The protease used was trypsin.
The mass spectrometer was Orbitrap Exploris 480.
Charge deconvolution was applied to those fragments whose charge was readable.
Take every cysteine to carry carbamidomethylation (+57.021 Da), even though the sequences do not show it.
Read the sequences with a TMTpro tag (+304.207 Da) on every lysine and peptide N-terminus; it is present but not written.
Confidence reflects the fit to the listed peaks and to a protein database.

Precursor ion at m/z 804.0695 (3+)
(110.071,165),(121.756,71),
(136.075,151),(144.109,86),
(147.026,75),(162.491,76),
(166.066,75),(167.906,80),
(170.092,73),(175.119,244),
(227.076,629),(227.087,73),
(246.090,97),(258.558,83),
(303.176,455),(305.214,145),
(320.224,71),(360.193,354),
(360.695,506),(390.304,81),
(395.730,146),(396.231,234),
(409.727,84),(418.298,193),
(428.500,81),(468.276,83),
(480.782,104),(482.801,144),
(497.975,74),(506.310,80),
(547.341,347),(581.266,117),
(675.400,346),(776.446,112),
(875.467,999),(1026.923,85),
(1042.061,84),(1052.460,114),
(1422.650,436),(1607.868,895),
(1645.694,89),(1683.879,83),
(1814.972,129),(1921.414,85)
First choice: YHGGVGLPSSVENIDYDQR, confident, 99%
Theoretical neutral mass: 2409.1885 Da; Mass error: -0.8 ppm; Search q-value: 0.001; Neutral mass: 2409.187 Da; Order not shown by the fragments: H2-G4, P8-V11, E12-D15, Y16-D17
Peak assignments:
(110.071,165) immonium H,(121.756,71) unknown,
(136.075,151) immonium Y,(144.109,86) unknown,
(147.026,75) unknown,(162.491,76) unknown,
(166.066,75) unknown,(167.906,80) unknown,
(170.092,73) unknown,(175.119,244) y1,
(227.076,629) unknown,(227.087,73) unknown,
(246.090,97) unknown,(258.558,83) unknown,
(303.176,455) y2,(305.214,145) intact tag,
(320.224,71) unknown,(360.193,354) b4²⁺,
(360.695,506) unknown,(390.304,81) unknown,
(395.730,146) unknown,(396.231,234) unknown,
(409.727,84) b5²⁺,(418.298,193) unknown,
(428.500,81) unknown,(468.276,83) b1,
(480.782,104) unknown,(482.801,144) unknown,
(497.975,74) unknown,(506.310,80) unknown,
(547.341,347) unknown,(581.266,117) y4,
(675.400,346) unknown,(776.446,112) unknown,
(875.467,999) b6,(1026.923,85) unknown,
(1042.061,84) unknown,(1052.460,114) y8,
(1422.650,436) y12,(1607.868,895) unknown,
(1645.694,89) unknown,(1683.879,83) unknown,
(1814.972,129) unknown,(1921.414,85) unknown